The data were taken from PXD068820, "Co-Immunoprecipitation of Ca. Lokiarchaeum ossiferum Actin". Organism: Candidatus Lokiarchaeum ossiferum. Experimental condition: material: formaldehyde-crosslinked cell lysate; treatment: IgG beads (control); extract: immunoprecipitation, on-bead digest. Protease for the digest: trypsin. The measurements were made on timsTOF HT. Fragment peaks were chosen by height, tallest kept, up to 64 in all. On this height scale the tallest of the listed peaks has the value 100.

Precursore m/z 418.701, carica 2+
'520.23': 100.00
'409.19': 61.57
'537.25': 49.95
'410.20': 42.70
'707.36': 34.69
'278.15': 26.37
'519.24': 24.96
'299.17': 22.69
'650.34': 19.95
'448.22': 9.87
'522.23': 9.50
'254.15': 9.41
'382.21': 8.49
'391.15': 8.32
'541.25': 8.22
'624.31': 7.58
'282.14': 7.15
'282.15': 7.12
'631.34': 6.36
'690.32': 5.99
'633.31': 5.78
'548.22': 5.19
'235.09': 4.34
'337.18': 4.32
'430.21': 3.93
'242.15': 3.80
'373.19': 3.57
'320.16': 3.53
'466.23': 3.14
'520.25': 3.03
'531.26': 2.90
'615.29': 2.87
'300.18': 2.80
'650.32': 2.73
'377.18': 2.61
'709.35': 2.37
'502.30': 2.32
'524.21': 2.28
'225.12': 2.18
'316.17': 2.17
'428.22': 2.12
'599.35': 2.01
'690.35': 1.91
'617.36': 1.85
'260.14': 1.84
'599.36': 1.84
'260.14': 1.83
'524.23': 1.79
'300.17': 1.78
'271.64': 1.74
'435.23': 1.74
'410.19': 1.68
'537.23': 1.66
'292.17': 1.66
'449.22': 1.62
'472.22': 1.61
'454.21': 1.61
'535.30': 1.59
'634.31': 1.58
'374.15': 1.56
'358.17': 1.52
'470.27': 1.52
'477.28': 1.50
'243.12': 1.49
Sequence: EGLQMMK
Confidence: 99%
Chemical formula: C34H61N9O11S2 | Calculated mass: 835.3932 Da | Matched intensity: 75% | Bond coverage: 5 of 6 | Species: Candidatus Lokiarchaeum | Neutral mass: 835.387 Da
Labelled peaks: {"242.15": "int. LQ", "260.14": "y2-H2O", "278.15": "y2", "282.15": "b3-H2O", "299.17": "int. GLQ", "373.19": "int. LQM", "391.15": "int. QMM", "409.19": "y3", "410.19": "p-NH3 2+", "410.20": "b4-H2O", "428.22": "b4", "430.21": "int. GLQM", "519.24": "y4-H2O", "520.23": "y4-NH3", "537.25": "y4", "541.25": "b5-H2O", "633.31": "y5-NH3", "650.34": "y5", "690.32": "y6-NH3", "707.36": "y6"}